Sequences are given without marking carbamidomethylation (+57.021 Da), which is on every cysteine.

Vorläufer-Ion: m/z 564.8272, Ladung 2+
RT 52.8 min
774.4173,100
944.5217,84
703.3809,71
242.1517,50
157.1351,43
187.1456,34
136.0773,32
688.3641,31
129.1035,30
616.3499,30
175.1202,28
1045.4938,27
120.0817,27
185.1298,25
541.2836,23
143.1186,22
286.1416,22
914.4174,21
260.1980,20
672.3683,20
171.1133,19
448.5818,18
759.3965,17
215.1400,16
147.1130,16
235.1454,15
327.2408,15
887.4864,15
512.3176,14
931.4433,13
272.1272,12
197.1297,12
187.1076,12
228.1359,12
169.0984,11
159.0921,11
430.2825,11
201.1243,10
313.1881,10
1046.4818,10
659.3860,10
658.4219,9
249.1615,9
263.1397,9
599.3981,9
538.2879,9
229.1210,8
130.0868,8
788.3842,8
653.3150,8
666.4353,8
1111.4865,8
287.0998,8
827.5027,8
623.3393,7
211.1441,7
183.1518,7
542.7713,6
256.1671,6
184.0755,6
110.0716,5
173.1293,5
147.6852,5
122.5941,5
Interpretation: ALGLASGELAAR
Posterior probability: 99%
Molecular formula: C48H85N15O16 | Precursor error: +8.8 ppm | Explained intensity: 38% | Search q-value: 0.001 | Precursor neutral mass: 1127.640 Da
Fragment ions:
774.4173,100 [y8]
944.5217,84 [y10]
703.3809,71 [y7]
242.1517,50 [b3]
157.1351,43 [a2]
187.1456,34 [?]
136.0773,32 [?]
688.3641,31 [?]
129.1035,30 [?]
616.3499,30 [y6]
175.1202,28 [y1]
1045.4938,27 [?]
120.0817,27 [?]
185.1298,25 [b2]
541.2836,23 [?]
143.1186,22 [?]
286.1416,22 [?]
914.4174,21 [?]
260.1980,20 [?]
672.3683,20 [?]
171.1133,19 [?]
448.5818,18 [?]
759.3965,17 [?]
215.1400,16 [?]
147.1130,16 [?]
235.1454,15 [?]
327.2408,15 [?]
887.4864,15 [?]
512.3176,14 [?]
931.4433,13 [?]
272.1272,12 [?]
197.1297,12 [?]
187.1076,12 [?]
228.1359,12 [?]
169.0984,11 [?]
159.0921,11 [?]
430.2825,11 [y4]
201.1243,10 [?]
313.1881,10 [?]
1046.4818,10 [?]
659.3860,10 [?]
658.4219,9 [?]
249.1615,9 [?]
263.1397,9 [?]
599.3981,9 [?]
538.2879,9 [?]
229.1210,8 [?]
130.0868,8 [?]
788.3842,8 [?]
653.3150,8 [?]
666.4353,8 [?]
1111.4865,8 [?]
287.0998,8 [?]
827.5027,8 [?]
623.3393,7 [?]
211.1441,7 [?]
183.1518,7 [?]
542.7713,6 [?]
256.1671,6 [LAA internal]
184.0755,6 [?]
110.0716,5 [?]
173.1293,5 [?]
147.6852,5 [?]
122.5941,5 [?]

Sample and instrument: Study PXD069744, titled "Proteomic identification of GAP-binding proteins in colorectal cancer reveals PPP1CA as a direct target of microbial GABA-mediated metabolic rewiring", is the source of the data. In terms of species, the sample is from Homo sapiens. Conditions of this sample: strain: RKO; material: cell lysate; health: colorectal cancer; treatment: vehicle (DMSO). Cleavage enzyme: trypsin. Note that the data were acquired on Orbitrap Fusion Lumos with HCD fragmentation.